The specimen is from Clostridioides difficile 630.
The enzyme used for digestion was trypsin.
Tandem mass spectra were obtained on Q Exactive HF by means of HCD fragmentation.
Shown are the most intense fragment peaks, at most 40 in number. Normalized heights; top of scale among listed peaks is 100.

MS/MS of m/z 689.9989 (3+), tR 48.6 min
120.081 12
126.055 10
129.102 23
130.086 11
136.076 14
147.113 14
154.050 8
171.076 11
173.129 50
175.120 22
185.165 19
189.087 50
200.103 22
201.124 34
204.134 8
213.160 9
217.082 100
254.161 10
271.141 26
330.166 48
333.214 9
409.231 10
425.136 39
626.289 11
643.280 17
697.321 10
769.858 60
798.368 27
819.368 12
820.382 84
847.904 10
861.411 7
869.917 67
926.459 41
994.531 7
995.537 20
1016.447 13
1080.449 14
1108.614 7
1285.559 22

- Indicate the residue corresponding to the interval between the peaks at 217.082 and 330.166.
  Gap 113.084: leucine or isoleucine (L/I), residue mass 113.084.

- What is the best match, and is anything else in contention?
  SELVTPRPPSFC(cam)AGC(cam)PHR
How sure: 99%

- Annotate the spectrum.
  - 120.08: F immonium
- 173.13: internal-VT-CO
- 175.12: y1+
- 185.17: internal-LV-CO
- 189.09: a2+
- 201.12: internal-VT
- 213.16: internal-LV
- 217.08: b2+
- 254.16: internal-PR
- 330.17: b3+
- 409.23: y3+
- 626.29: y5+
- 643.28: y11++
- 697.32: y6+
- 769.86: y13++
- 820.38: y14++
- 861.41: y15-NH3++
- 869.92: y15++
- 926.46: y16++
- 1285.56: y11+

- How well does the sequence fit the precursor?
  The expected m/z is 689.9999, making the error -1.4 ppm.

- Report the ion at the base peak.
  The peak at m/z 217.082 belongs to b2+, i.e. the first 2 residues (SE), charge 1+.